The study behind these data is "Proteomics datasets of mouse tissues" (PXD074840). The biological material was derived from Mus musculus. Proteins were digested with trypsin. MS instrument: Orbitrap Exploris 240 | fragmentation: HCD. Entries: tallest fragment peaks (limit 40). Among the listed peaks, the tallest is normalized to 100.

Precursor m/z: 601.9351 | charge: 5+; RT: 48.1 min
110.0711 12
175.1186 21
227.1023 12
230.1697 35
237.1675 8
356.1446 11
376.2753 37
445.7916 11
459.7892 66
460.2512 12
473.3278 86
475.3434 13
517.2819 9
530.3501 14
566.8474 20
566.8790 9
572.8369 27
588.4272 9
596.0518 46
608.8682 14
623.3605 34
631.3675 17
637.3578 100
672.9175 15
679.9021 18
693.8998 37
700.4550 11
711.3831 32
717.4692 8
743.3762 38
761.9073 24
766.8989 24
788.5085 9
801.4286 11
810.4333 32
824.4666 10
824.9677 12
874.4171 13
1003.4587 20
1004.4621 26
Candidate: RYAGLK(tmt)PEELPTC(cam)ESLK(tmt)DTIAR, 0.90
Mods: a TMT 6/10/11-plex tag on K6, carbamidomethylation on C13 and a TMT 6/10/11-plex tag on K17
Formula: C126[13C]8H223N33[15N]2O40S
Calculated monoisotopic mass: 3004.6421 Da
Precursor error: -1.0 ppm
Intensity explained: 46%
Cleavages seen: 9 of 21
From protein: Phosphoglycerate mutase 2 (Pgam2, O70250)
Observed mass: 3004.639 Da
Labelled peaks: 175.1186 -> y1; 227.1023 -> PE internal; 230.1697 -> intact tag; 356.1446 -> PEE internal; 459.7892 -> b6²⁺; 566.8474 -> y8²⁺; 572.8369 -> b8²⁺; 631.3675 -> y9²⁺; 637.3578 -> b9²⁺; 693.8998 -> b10²⁺; 711.3831 -> y10²⁺; 761.9073 -> y11²⁺; 801.4286 -> y12-H2O²⁺; 810.4333 -> y12²⁺